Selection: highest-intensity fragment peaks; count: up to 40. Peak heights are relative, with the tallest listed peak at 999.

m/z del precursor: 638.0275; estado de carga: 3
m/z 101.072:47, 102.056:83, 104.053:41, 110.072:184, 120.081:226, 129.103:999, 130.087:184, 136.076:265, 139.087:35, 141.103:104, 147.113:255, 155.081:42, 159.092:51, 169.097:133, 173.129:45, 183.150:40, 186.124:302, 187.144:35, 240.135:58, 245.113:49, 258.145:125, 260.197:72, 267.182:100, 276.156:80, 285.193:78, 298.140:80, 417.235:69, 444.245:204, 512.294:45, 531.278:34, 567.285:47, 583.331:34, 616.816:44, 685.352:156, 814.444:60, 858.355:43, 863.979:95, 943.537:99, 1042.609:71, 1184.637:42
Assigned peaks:
147.113: y1 +K
276.156: y2 +E
444.245: y4 +PA
531.278: y5 +S
685.352: y7 +PG
814.444: y15++
863.979: y16++ +V
186.124: b2 +GK
285.193: b3 +V
129.103: y1-H2O
130.087: y1-NH3
258.145: y2-H2O
169.097: b2-NH3
267.182: b3-H2O
155.081: PG internal
298.140: PAE internal
101.072: imm. Q
102.056: imm. E
120.081: imm. F
Sequence: GKVGQFIRLVEPGSPAEK
Chance of being right: 0.90
Modified residues: none | Elemental formula: C86H142N24O25 | Monoisotopic mass: 1911.0578 Da | Precursor mass error: +1.5 ppm | Matched intensity: 69% | Bonds covered: 7 of 17

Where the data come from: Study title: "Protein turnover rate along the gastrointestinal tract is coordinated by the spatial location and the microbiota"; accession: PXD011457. The sample was sourced from Mus musculus. Experimental condition: fraction: SAX fraction pH 3. Peptides were produced with trypsin as the protease. MS2 fragmentation method: HCD.